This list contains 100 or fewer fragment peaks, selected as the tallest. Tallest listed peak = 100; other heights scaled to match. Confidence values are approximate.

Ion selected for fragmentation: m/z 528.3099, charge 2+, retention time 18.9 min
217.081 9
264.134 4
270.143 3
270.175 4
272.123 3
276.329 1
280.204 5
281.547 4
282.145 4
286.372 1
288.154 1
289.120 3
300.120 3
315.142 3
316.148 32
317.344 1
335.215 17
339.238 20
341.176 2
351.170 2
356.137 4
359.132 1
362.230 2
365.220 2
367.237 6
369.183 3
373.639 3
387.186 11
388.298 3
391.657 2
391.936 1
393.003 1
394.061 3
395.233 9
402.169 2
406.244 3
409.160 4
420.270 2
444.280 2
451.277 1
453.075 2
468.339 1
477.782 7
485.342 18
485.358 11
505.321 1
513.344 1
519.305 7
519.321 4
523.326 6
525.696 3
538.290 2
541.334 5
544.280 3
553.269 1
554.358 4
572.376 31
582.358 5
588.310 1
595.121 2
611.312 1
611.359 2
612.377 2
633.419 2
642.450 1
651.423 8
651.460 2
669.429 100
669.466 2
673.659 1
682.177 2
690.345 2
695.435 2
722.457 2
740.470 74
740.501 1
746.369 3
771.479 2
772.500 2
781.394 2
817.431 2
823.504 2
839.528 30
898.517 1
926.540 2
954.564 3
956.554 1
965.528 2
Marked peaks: 669.429 -> y6 | 740.470 -> y7 | 316.148 -> b3 | 572.376 -> y5 | 839.528 -> y8 | 339.238 -> int. PLK | 485.342 -> y4 | 335.215 -> y6++ | 387.186 -> b4 | 217.081 -> b2 | 651.423 -> y6-H2O | 477.782 -> y9++ | 519.305 -> p-H2O++ | 264.134 -> int. PSP-H2O | 282.145 -> int. PSP | 554.358 -> y5-H2O | 369.183 -> b4-H2O | 388.298 -> y3 | 954.564 -> y9 | 362.230 -> y7-NH3++ | 781.394 -> b8 | 722.457 -> y7-H2O | 420.270 -> y8++ | 288.154 -> a3 | 553.269 -> b6-H2O
Peptide call: TDVAPSPLKK (confidence 99%)
PTMs: none | Intensity explained: 71% | Backbone bonds with an ion: 8 of 9 | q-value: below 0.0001 | Protein match: O-antigen membrane transport protein (CCNA_01224, A0A0H3C6T7)

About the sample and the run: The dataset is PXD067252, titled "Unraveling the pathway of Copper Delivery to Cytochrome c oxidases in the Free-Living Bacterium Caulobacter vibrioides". Organism: Caulobacter vibrioides NA1000. The sample: strain: NA1000; material: whole cells. Peptides were generated by digestion with trypsin. MS instrument: timsTOF Pro.